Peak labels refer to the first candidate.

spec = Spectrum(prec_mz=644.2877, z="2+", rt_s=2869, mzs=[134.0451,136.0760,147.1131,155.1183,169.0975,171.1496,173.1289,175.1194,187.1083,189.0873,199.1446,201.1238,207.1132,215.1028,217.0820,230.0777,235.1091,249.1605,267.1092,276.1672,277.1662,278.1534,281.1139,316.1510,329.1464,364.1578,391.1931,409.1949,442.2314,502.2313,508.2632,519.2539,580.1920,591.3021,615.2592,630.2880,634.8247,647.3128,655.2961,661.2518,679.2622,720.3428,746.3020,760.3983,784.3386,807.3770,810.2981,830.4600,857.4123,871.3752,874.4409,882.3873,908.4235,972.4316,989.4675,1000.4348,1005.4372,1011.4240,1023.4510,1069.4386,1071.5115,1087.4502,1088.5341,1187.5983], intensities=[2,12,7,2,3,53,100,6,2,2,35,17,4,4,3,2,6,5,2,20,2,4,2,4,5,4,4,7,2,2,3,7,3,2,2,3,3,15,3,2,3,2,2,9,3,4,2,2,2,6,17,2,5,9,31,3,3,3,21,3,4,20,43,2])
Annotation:
  147.1131 y1
  278.1534 y2
  409.1949 y3
  508.2632 y4
  655.2961 y5
  784.3386 y6
  871.3752 y7
  1087.4502 y9
  201.1238 b2
  316.1510 b3
  591.3021 y5-CH4SO
  720.3428 y6-CH4SO
  807.3770 y7-CH4SO
  908.4235 y8-CH4SO
  1023.4510 y9-CH4SO
  1069.4386 y9-H2O
  615.2592 b6-H2O
  173.1289 a2
Rank 1: TVDTSEM(ox)VMMK (prob. 99%)
Calculated monoisotopic mass: 1286.5556 Da | Mass error: +4.0 ppm | Intensity explained: 38% | Bond coverage: 9 of 10 | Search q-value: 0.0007 | Order not fixed by the main ion series: T1-V2

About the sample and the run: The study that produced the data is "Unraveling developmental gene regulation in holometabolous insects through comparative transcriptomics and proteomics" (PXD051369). Sampled organism(s): Bombyx mori. Sample conditions: material: whole animal; time: pupa, day 3 post-pupation; stage: pupa. Proteins were subjected to digestion with trypsin. The spectra come from Orbitrap Exploris 480, and fragmentation was by HCD.